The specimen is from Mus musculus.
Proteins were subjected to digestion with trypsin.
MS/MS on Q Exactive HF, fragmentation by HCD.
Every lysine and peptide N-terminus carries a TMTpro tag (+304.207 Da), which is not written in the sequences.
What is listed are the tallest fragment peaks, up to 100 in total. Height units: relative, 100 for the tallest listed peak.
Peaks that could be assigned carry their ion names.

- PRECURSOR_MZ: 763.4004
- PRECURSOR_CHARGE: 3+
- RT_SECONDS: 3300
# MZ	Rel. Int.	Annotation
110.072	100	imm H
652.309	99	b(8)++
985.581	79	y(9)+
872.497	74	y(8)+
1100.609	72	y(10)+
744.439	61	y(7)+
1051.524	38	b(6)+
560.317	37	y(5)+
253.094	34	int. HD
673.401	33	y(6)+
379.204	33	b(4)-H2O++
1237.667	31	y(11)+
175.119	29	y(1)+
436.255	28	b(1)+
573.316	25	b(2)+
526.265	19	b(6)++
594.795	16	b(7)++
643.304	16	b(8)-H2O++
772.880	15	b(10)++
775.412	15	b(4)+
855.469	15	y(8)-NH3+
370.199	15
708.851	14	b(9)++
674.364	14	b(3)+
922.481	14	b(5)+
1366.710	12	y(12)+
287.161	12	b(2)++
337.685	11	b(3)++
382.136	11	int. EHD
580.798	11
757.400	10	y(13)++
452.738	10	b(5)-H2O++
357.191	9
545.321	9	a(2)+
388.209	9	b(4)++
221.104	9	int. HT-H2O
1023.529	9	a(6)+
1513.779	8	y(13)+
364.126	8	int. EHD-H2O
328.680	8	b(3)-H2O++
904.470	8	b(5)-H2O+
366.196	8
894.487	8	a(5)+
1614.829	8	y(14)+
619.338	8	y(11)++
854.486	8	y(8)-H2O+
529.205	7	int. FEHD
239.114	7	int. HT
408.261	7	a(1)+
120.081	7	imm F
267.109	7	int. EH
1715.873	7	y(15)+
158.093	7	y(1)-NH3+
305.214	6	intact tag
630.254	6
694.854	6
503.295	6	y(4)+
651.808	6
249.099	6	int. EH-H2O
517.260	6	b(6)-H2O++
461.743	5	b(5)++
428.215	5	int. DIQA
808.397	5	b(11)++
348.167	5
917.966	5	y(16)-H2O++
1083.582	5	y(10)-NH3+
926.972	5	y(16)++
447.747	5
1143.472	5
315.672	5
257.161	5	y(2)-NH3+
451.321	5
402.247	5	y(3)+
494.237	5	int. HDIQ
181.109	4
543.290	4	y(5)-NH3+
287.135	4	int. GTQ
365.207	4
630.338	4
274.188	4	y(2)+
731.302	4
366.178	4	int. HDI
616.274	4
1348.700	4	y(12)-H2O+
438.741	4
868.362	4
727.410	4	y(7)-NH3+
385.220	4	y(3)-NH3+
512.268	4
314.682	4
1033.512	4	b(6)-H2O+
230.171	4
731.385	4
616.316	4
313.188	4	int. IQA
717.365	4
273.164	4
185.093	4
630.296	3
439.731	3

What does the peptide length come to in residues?
It contains 17 residues.

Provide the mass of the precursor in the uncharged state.
The m/z less the proton mass (1.00728), all multiplied by 3, is 2287.179 Da.

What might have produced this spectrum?
1. MHTTFEHDIQALGTQVR [0.99]

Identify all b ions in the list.
b1, b2, b3, b4, b5, b6, b7, b8, b9, b10 and b11.

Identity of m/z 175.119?
The signal at m/z 175.119 is annotated y(1)+: the last residue (R), charge 1+.

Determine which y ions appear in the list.
y1, y2, y3, y4, y5, y6, y7, y8, y9, y10, y11, y12, y13, y14, y15 and y16.

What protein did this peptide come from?
Spectrin beta chain, non-erythrocytic 1 (Sptbn1, Q62261), residues 1845 to 1861.